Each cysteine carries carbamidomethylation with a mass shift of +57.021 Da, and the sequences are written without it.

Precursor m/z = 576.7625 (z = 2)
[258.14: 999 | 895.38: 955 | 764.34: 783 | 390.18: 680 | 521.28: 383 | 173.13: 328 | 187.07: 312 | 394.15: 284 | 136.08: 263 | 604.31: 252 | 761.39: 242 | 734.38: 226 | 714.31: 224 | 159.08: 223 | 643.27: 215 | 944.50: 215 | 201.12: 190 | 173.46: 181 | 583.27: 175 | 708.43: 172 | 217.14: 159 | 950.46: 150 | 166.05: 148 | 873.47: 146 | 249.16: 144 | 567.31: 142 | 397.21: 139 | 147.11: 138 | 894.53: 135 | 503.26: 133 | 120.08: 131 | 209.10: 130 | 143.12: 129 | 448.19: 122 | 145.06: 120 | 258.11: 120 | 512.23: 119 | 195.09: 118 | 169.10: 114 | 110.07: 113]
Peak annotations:
- 258.14: b3
- 895.38: y7
- 764.34: y6
- 390.18: y3
- 136.08: immonium Y
- 604.31: y5
- 503.26: y4
- 209.10: int HA
- 448.19: y7++
- 145.06: b2
- 512.23: int CTIH
- 110.07: immonium H
Leading candidate: SGIMCTIHAY
Confidence: 0.99
Mods: only the fixed ones; Molecular formula: C49H77N13O15S2; Precursor mass error: +0.1 ppm; Intensity explained: 47%; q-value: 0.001; Observed mass: 1151.510 Da; Order not fixed by the main ion series: S1-G2, H8-Y10

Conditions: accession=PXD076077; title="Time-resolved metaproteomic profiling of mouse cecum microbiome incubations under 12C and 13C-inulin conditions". Digestion of the proteins employed trypsin. Mass spectrometer: Orbitrap Fusion. Fragmentation method: HCD.